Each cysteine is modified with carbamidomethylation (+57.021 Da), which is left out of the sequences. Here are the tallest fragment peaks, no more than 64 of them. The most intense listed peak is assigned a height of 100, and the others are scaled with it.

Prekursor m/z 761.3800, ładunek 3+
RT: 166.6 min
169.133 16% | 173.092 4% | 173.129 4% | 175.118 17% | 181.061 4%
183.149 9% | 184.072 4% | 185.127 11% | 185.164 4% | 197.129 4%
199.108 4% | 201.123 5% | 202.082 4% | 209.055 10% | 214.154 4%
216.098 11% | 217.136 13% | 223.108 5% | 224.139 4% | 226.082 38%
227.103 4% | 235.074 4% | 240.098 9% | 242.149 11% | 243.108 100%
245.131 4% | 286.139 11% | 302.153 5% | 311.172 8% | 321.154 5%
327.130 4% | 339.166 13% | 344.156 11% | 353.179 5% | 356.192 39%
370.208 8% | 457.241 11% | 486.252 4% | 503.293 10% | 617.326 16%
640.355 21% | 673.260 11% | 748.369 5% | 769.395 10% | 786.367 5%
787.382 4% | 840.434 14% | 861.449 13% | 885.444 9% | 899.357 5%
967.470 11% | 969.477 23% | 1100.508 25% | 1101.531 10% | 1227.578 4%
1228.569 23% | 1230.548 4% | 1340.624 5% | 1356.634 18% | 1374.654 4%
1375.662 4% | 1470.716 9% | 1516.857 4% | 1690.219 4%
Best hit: NQILSQQLQQMEAEHNTLR at M+1 (very weak); or NQILSQ(+0.98)QLQQMEAEHNTLR (very weak); or NQILSQQ(+0.98)LQQMEAEHNTLR (very weak)
Protein match: Golgin subfamily B member 1 (GOLGB1, Q14789)
Protein positions: 289-307
Assignments for the leading candidate:
169.133 16% <none> | 173.092 4% <none> | 173.129 4% <int(LS-CO)> | 175.118 17% <y1> | 181.061 4% <none>
183.149 9% <none> | 184.072 4% <none> | 185.127 11% <none> | 185.164 4% <none> | 197.129 4% <none>
199.108 4% <none> | 201.123 5% <int(LS)> | 202.082 4% <none> | 209.055 10% <none> | 214.154 4% <int(QI-CO)>
216.098 11% <int(SQ)> | 217.136 13% <none> | 223.108 5% <none> | 224.139 4% <none> | 226.082 38% <b2-NH3>
227.103 4% <none> | 235.074 4% <none> | 240.098 9% <none> | 242.149 11% <int(QI)> | 243.108 100% <b2>
245.131 4% <none> | 286.139 11% <none> | 302.153 5% <none> | 311.172 8% <none> | 321.154 5% <none>
327.130 4% <none> | 339.166 13% <b3-NH3> | 344.156 11% <int(SQQ)> | 353.179 5% <none> | 356.192 39% <b3>
370.208 8% <int(QQL)> | 457.241 11% <int(LSQQ)> | 486.252 4% <none> | 503.293 10% <y4> | 617.326 16% <none>
640.355 21% <y5> | 673.260 11% <none> | 748.369 5% <none> | 769.395 10% <y6> | 786.367 5% <none>
787.382 4% <none> | 840.434 14% <y7> | 861.449 13% <none> | 885.444 9% <none> | 899.357 5% <none>
967.470 11% <none> | 969.477 23% <y8> | 1100.508 25% <y9> | 1101.531 10% <none> | 1227.578 4% <none>
1228.569 23% <y10> | 1230.548 4% <none> | 1340.624 5% <none> | 1356.634 18% <y11> | 1374.654 4% <none>
1375.662 4% <none> | 1470.716 9% <none> | 1516.857 4% <none> | 1690.219 4% <none>

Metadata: In terms of species, the sample is from Homo sapiens. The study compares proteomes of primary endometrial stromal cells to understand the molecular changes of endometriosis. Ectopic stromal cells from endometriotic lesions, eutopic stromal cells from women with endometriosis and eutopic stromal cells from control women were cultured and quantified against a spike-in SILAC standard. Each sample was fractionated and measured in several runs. Experimental condition: method: SILAC spike-in standard, Q Exactive LC-MS/MS. Enzymatic digestion was performed using trypsin. Fragmentation was done with HCD.